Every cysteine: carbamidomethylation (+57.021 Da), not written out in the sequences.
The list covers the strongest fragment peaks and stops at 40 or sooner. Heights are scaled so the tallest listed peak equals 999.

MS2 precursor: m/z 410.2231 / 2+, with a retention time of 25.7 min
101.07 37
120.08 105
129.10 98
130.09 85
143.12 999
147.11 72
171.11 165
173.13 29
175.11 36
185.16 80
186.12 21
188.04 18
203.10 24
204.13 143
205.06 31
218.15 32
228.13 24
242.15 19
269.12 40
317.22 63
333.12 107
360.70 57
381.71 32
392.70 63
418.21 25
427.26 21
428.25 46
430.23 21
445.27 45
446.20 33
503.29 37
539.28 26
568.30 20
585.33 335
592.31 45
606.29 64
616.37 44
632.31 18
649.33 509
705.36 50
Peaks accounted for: {"147.11": "y1 +K", "204.13": "y2 +G", "317.22": "y3 +L", "445.27": "y4 +Q", "592.31": "y5 +M(ox)", "649.33": "y6 +G", "381.71": "y7^2+ +L", "171.11": "b2 +GL", "228.13": "b3 +G", "129.10": "y1-H2O", "130.09": "y1-NH3", "186.12": "y2-H2O", "427.26": "y4-H2O", "428.25": "y4-NH3", "585.33": "y6-CH4SO", "632.31": "y6-NH3", "143.12": "a2", "205.06": "GM(ox) internal", "242.15": "QL internal", "333.12": "GM(ox)Q internal", "446.20": "LGM(ox)Q internal", "101.07": "Imm-Q"}
Suggested sequence: GLGM(ox)QLGK
Conf.: firm, 99%
Next best: none
Modifications: oxidation on M4
Formula: C34H62N10O11S
Theoretical neutral mass: 818.4320 Da
Precursor neutral mass: 818.432 Da

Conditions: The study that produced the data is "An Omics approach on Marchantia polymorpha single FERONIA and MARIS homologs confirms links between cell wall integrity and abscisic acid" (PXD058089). This sample is of Marchantia polymorpha origin. Proteins were cut into peptides with trypsin. The measurements used Q Exactive Plus as the mass spectrometer and HCD for fragmentation.